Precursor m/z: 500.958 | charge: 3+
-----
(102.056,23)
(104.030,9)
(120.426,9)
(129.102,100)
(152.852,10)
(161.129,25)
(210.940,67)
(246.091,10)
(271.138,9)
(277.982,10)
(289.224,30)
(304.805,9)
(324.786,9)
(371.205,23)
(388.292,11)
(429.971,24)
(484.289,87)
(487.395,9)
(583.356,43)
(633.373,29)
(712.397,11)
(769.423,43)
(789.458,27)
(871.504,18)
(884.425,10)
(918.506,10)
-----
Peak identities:
- 289.224: y2+
- 388.292: y3+
- 633.373: y5+
- 789.458: y7+
- 918.506: y8+
- 371.205: b3+
- 484.289: b4+
- 583.356: b5+
- 712.397: b6+
- 769.423: b7+
- 129.102: y1-H2O+
- 246.091: internal NM
- 271.138: internal GVN
- 102.056: Imm-E
Putative peptide: DRVLVEGVNMVK[+14.0157]K, probability 85%; else DRVLVEGVNMVKK[+14.0157], probability 5%
Too few site-determining ions to place the modification firmly.
Bonds covered: 8 of 12
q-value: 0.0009
Protein's organism: Bacillus subtilis
Precursor neutral mass: 1499.852 Da
Order not shown by the fragments: D1-V3, N9-M10, K12-K13

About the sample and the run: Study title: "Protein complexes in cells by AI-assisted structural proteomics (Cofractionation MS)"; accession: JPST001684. The specimen is from Bacillus subtilis subsp. subtilis str. 168. Recorded for this sample: strain: 168. Digestion enzyme: trypsin. For these measurements the instrument was Q Exactive.